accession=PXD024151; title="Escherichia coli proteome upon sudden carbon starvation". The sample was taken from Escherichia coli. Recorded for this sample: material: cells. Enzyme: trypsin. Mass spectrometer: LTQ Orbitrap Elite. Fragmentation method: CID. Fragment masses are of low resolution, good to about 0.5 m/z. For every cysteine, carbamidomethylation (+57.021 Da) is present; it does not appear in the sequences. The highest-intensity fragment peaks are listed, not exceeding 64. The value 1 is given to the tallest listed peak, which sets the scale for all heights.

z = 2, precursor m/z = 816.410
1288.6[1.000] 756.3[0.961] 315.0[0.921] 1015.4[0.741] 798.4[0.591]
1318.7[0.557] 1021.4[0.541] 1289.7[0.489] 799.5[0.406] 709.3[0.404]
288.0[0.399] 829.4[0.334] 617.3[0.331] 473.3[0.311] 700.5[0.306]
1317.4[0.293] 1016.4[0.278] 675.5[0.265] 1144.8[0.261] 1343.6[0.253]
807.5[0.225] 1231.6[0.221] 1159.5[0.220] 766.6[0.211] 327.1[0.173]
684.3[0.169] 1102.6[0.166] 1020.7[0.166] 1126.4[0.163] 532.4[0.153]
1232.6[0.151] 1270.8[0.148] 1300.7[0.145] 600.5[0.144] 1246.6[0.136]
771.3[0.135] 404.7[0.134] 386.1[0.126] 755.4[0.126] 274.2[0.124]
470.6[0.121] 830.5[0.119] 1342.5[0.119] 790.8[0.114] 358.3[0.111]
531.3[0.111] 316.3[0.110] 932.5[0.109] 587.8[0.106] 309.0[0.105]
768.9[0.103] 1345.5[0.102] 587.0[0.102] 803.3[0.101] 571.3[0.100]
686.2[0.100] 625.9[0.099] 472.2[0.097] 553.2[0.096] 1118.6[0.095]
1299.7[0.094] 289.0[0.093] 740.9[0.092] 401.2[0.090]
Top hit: TNKGSEWENLSAPAK
Probability correct: 99%
Calculated monoisotopic mass: 1630.7951 Da
Share of listed intensity explained: 46%
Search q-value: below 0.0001
Precursor neutral mass: 1630.805 Da
Peaks accounted for:
1288.6[1.000][y12] 756.3[0.961][?] 315.0[0.921][y3] 1015.4[0.741][y9] 798.4[0.591][?]
1318.7[0.557][?] 1021.4[0.541][?] 1289.7[0.489][y12 13C] 799.5[0.406][?] 709.3[0.404][y13++]
288.0[0.399][?] 829.4[0.334][y8] 617.3[0.331][b6] 473.3[0.311][y5] 700.5[0.306][y7]
1317.4[0.293][?] 1016.4[0.278][y9 13C] 675.5[0.265][?] 1144.8[0.261][y10] 1343.6[0.253][?]
807.5[0.225][precursor-H2O++] 1231.6[0.221][y11] 1159.5[0.220][b10] 766.6[0.211][?] 327.1[0.173][b3-NH3]
684.3[0.169][?] 1102.6[0.166][?] 1020.7[0.166][?] 1126.4[0.163][?] 532.4[0.153][?]
1232.6[0.151][y11 13C] 1270.8[0.148][?] 1300.7[0.145][?] 600.5[0.144][?] 1246.6[0.136][b11]
771.3[0.135][?] 404.7[0.134][?] 386.1[0.126][y4] 755.4[0.126][?] 274.2[0.124][?]
470.6[0.121][?] 830.5[0.119][y8 13C] 1342.5[0.119][?] 790.8[0.114][?] 358.3[0.111][?]
531.3[0.111][?] 316.3[0.110][?] 932.5[0.109][b8] 587.8[0.106][?] 309.0[0.105][?]
768.9[0.103][?] 1345.5[0.102][?] 587.0[0.102][?] 803.3[0.101][b7] 571.3[0.100][?]
686.2[0.100][?] 625.9[0.099][?] 472.2[0.097][?] 553.2[0.096][?] 1118.6[0.095][?]
1299.7[0.094][b12-H2O] 289.0[0.093][?] 740.9[0.092][?] 401.2[0.090][b4]